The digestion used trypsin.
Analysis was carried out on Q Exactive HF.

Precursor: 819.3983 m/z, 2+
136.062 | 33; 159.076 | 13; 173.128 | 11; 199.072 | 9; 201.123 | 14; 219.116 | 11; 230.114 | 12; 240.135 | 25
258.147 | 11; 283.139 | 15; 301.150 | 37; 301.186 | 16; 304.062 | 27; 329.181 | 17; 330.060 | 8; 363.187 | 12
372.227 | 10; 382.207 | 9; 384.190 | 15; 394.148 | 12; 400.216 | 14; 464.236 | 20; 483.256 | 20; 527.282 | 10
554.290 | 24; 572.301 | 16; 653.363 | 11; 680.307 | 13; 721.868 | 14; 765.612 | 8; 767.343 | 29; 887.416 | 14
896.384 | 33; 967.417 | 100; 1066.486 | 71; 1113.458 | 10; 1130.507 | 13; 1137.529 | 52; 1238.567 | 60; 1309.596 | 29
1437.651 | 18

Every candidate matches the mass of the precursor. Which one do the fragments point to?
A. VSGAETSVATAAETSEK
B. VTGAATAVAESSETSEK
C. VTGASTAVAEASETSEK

VTGAATAVAESSETSEK, listed as B.

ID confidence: firm
Fragment ions:
159.076  int TG
173.128  a2
201.123  b2
230.114  int TGA
240.135  b3-H2O
258.147  b3
301.150  int TGAA
301.186  a4
329.181  b4
363.187  y3
382.207  b5-H2O
400.216  b5
464.236  y4
483.256  b6-H2O
554.290  b7-H2O
572.301  b7
653.363  b8-H2O
680.307  y6
767.343  y7
896.384  y8
967.417  y9
1066.486  y10
1137.529  y11
1238.567  y12
1309.596  y13
1437.651  y15